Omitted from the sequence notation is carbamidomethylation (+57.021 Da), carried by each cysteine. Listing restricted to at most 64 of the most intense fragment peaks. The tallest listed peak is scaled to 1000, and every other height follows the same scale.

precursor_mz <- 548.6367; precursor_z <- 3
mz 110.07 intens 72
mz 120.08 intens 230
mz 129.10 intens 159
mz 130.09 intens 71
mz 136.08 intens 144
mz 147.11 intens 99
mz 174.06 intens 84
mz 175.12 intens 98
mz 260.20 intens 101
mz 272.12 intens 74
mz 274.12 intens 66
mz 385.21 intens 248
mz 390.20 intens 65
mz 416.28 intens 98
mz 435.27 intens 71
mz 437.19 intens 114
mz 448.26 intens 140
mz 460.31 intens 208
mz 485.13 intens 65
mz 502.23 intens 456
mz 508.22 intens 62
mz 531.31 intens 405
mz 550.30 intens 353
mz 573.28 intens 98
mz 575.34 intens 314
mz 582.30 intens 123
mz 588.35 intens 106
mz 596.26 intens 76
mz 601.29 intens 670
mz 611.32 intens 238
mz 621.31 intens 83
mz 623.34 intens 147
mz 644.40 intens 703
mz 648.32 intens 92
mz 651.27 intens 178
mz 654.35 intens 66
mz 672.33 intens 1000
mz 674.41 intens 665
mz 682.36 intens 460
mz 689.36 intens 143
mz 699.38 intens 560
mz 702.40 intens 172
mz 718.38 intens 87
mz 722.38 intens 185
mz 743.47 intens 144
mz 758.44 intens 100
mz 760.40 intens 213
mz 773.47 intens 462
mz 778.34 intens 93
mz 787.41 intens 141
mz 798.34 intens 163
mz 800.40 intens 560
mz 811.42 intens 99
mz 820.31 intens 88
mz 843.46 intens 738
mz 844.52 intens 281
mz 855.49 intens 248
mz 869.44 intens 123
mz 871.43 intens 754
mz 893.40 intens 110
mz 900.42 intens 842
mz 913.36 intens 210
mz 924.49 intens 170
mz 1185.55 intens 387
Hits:
1) SREEVAQAVVDSLLK - 99%
Elemental formula: C70H122N20O25; Calculated monoisotopic mass: 1642.8890 Da; Precursor error: -0.4 ppm; Backbone bonds with an ion: 9 of 14; Precursor neutral mass: 1642.888 Da; Residues whose order the peaks leave open: S1-E4, D11-L13
Annotated peaks:
mz 110.07 intens 72 "none"
mz 120.08 intens 230 "none"
mz 129.10 intens 159 "y1-H2O+"
mz 130.09 intens 71 "y1-NH3+"
mz 136.08 intens 144 "none"
mz 147.11 intens 99 "y1+"
mz 174.06 intens 84 "none"
mz 175.12 intens 98 "none"
mz 260.20 intens 101 "y2+"
mz 272.12 intens 74 "none"
mz 274.12 intens 66 "none"
mz 385.21 intens 248 "int(AVVD)"
mz 390.20 intens 65 "none"
mz 416.28 intens 98 "none"
mz 435.27 intens 71 "none"
mz 437.19 intens 114 "none"
mz 448.26 intens 140 "none"
mz 460.31 intens 208 "none"
mz 485.13 intens 65 "none"
mz 502.23 intens 456 "b4+"
mz 508.22 intens 62 "none"
mz 531.31 intens 405 "none"
mz 550.30 intens 353 "none"
mz 573.28 intens 98 "none"
mz 575.34 intens 314 "y5+"
mz 582.30 intens 123 "none"
mz 588.35 intens 106 "none"
mz 596.26 intens 76 "none"
mz 601.29 intens 670 "b5+"
mz 611.32 intens 238 "none"
mz 621.31 intens 83 "none"
mz 623.34 intens 147 "none"
mz 644.40 intens 703 "none"
mz 648.32 intens 92 "none"
mz 651.27 intens 178 "none"
mz 654.35 intens 66 "none"
mz 672.33 intens 1000 "b6+"
mz 674.41 intens 665 "y6+"
mz 682.36 intens 460 "none"
mz 689.36 intens 143 "none"
mz 699.38 intens 560 "none"
mz 702.40 intens 172 "none"
mz 718.38 intens 87 "none"
mz 722.38 intens 185 "none"
mz 743.47 intens 144 "none"
mz 758.44 intens 100 "none"
mz 760.40 intens 213 "none"
mz 773.47 intens 462 "y7+"
mz 778.34 intens 93 "none"
mz 787.41 intens 141 "none"
mz 798.34 intens 163 "none"
mz 800.40 intens 560 "b7+"
mz 811.42 intens 99 "none"
mz 820.31 intens 88 "none"
mz 843.46 intens 738 "none"
mz 844.52 intens 281 "y8+"
mz 855.49 intens 248 "none"
mz 869.44 intens 123 "none"
mz 871.43 intens 754 "b8+"
mz 893.40 intens 110 "none"
mz 900.42 intens 842 "none"
mz 913.36 intens 210 "none"
mz 924.49 intens 170 "none"
mz 1185.55 intens 387 "none"

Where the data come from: Species listed for the study: Homo sapiens and Toxoplasma gondii RH. Sample details: strain: RH AP2XII-1 mAID / AP2XI-2 mAID; material: infected human foreskin fibroblast cells; genotype: AP2XII-1 and AP2XI-2 conditional double knockdown (auxin-inducible degron); treatment: indole-3-acetic acid (AP2 depletion); time: 48 h; medium: DMEM with 10% fetal bovine serum. Protein cleavage by trypsin. MS used: Q Exactive HF.